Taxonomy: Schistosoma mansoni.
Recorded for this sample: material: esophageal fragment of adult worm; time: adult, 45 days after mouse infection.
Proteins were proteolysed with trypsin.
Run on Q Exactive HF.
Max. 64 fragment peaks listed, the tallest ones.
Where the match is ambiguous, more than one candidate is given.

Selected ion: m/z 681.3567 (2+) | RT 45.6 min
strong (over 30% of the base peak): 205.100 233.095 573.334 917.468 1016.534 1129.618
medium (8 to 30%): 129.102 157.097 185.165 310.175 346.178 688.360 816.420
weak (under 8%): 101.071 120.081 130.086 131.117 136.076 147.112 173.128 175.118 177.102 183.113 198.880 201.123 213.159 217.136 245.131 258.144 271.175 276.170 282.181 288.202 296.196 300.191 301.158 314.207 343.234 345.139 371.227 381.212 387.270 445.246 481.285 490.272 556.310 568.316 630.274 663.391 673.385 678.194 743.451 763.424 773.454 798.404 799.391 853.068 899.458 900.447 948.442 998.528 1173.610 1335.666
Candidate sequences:
- TMIVTQDGEVLR	almost certain, 99%
PTMs: none | Precursor mass error: -2.4 ppm | Intensity explained: 80% | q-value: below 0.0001 | Precursor neutral mass: 1360.699 Da | Stretches of unproven order: T1-M2, G8-E9
Labelled peaks:
101.071,immonium Q
173.128,VT-28 internal
175.118,y(1)
183.113,VT-18 internal
185.165,IV-28 internal
201.123,VT internal
205.100,a(2)
213.159,IV internal
217.136,MI-28 internal
233.095,b(2)
245.131,MI internal
271.175,y(2)-17
288.202,y(2)
296.196,IVT-18 internal
314.207,IVT internal
345.139,TQD internal
346.178,b(3)
387.270,y(3)
445.246,b(4)
556.310,y(5)-17
573.334,y(5)
688.360,y(6)
798.404,y(7)-18
799.391,y(7)-17
816.420,y(7)
899.458,y(8)-18
900.447,y(8)-17
917.468,y(8)
998.528,y(9)-18
1016.534,y(9)
1129.618,y(10)